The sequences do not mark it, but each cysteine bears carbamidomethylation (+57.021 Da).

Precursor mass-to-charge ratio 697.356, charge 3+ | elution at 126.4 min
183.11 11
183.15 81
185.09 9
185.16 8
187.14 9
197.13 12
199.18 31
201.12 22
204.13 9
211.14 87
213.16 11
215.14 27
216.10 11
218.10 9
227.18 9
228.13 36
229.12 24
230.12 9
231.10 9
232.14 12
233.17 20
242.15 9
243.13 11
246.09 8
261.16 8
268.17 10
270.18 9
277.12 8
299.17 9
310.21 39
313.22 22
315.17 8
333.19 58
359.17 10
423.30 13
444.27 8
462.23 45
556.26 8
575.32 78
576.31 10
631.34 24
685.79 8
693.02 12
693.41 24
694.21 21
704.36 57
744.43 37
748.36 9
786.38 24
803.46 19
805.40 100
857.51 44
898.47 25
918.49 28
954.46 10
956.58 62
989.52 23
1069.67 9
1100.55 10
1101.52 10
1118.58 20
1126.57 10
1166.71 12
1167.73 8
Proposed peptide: GLGIMGGGSLEEALTELETGR (0.99)
Mods: none | Formula: C87H148N24O33S | Theoretical neutral mass: 2089.0361 Da | Matched intensity: 36% | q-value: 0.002 | Measured neutral mass: 2089.046 Da | Specificity: one end was not made by the enzyme
Ion assignments: y7 at 805.40, y5 at 575.32, y3 at 333.19, y6 at 704.36, y4 at 462.23, b3 at 228.13, y8 at 918.49, y9 at 989.52, y10 at 1118.58, y2 at 232.14, b12 at 1101.52, int GIMG at 359.17, b11-18 at 954.46, y10-18 at 1100.55, int GGSL at 315.17, int MGG at 246.09

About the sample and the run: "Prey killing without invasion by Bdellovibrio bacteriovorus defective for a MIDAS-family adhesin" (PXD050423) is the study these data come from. Peptides were produced with trypsin as the protease. The spectra come from Q Exactive, and fragmentation was by HCD.